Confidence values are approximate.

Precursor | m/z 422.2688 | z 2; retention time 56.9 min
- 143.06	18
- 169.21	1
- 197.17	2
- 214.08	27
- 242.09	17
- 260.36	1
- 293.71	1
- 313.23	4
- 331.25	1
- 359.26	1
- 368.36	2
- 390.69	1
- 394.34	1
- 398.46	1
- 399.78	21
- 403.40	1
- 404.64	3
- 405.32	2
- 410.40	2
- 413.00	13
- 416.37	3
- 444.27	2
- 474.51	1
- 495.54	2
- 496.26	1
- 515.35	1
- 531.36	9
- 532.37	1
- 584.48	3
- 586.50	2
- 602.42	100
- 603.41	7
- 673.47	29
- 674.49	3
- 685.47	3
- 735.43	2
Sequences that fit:
- (cam)-IAASLALK, likely, 80%
Annotation: 143.06 is a1, 214.08 is a2, 242.09 is b2, 413.00 is p-H2O++, 531.36 is y5, 532.37 is y5 isotope, 602.42 is y6, 603.41 is y6 isotope, 673.47 is y7, 674.49 is y7 isotope

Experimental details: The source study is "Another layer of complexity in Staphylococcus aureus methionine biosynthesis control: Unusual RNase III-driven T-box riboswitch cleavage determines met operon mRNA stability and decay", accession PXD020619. The biological source of the sample is Staphylococcus aureus subsp. aureus str. Newman. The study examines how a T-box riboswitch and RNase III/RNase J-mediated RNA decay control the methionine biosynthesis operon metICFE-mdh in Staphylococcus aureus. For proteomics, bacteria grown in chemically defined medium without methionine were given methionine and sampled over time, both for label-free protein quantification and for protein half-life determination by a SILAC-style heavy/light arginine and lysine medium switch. Sample details: strain: Newman; material: cells; medium: chemically defined medium without methionine; treatment: methionine addition after methionine deprivation; dose: 10 mM methionine; time: 60 min after methionine addition; method: Orbitrap Elite, label-free. Cleaved with trypsin. Fragment ions were generated by CID. The fragment scans are low resolution (about ±0.5 m/z).